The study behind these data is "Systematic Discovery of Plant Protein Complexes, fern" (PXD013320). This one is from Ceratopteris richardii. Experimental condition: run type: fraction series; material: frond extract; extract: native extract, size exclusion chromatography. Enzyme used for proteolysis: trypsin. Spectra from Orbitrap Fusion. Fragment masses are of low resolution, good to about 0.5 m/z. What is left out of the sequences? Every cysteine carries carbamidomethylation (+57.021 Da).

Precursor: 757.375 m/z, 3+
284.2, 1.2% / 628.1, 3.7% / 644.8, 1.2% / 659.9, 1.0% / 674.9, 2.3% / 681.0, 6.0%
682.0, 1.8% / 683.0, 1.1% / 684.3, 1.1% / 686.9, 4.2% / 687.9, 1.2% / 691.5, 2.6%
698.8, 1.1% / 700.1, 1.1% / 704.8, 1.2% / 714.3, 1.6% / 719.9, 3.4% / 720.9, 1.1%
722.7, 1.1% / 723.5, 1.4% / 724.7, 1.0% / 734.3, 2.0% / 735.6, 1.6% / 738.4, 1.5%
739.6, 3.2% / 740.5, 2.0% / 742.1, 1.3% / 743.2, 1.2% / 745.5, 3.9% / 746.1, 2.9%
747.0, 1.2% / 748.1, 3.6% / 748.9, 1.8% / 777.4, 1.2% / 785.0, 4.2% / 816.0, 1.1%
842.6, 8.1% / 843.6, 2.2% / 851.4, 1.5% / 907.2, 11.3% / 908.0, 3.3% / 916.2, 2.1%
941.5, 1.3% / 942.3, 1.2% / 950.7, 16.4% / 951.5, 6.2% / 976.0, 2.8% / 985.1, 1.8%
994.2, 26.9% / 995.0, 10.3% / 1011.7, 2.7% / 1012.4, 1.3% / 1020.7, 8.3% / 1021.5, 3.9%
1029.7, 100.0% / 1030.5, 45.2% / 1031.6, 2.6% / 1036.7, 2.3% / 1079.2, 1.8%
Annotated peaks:
y14 2+: 785.0
y15 2+: 842.6
y16 2+: 907.2
y17 2+: 950.7
y18 2+: 994.2
y19 2+: 1029.7
y19 3+: 686.9
y20 3+: 719.9
y19-H2O 2+ or y9-NH3: 1020.7
Shortlist:
#1 LVASSEDGDVLFFLYSGHGTR	good, 90%
Modified residues: none
Share of listed intensity explained: 54%
Cleavages seen: 7 of 20
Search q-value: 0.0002
Protein: Peptidase C14 caspase domain-containing protein (KP509_03G019900, A0A8T2V535)
Residues: 69-89
Species: Ceratopteris richardii
Order not fixed by the main ion series: G8-R21